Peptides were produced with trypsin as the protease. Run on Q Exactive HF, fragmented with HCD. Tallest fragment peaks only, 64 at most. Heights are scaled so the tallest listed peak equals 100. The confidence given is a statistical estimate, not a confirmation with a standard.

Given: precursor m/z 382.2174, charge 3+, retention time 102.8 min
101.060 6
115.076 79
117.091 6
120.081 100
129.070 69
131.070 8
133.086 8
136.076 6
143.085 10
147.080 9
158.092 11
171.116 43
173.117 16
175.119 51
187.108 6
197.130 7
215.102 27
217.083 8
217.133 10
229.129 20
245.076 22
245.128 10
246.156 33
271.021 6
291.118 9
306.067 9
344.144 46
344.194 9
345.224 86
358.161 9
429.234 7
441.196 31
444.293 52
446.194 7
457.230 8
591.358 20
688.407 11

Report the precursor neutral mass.
1143.630 Da; that is (m/z − 1.00728) times 3.

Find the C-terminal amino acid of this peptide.
R, arginine.

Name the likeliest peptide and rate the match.
VDEIPFVVAR 99%

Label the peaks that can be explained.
[(120.081, "immonium F"), (158.092, "y1-NH3"), (173.117, "y3^2+"), (175.119, "y1"), (187.108, "a2"), (215.102, "b2"), (217.083, "internal DE-CO"), (217.133, "internal PF-CO"), (229.129, "y2-NH3"), (245.076, "internal DE"), (245.128, "internal PF"), (246.156, "y2"), (344.144, "b3"), (344.194, "internal PFV"), (345.224, "y3"), (358.161, "internal DEI"), (429.234, "a4"), (444.293, "y4"), (457.230, "b4"), (591.358, "y5"), (688.407, "y6")]

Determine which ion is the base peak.
Ion immonium F is the peak at m/z 120.081: the immonium ion of phenylalanine.

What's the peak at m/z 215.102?
The peak at m/z 215.102 is b2: the first 2 residues (VD), charge 1+.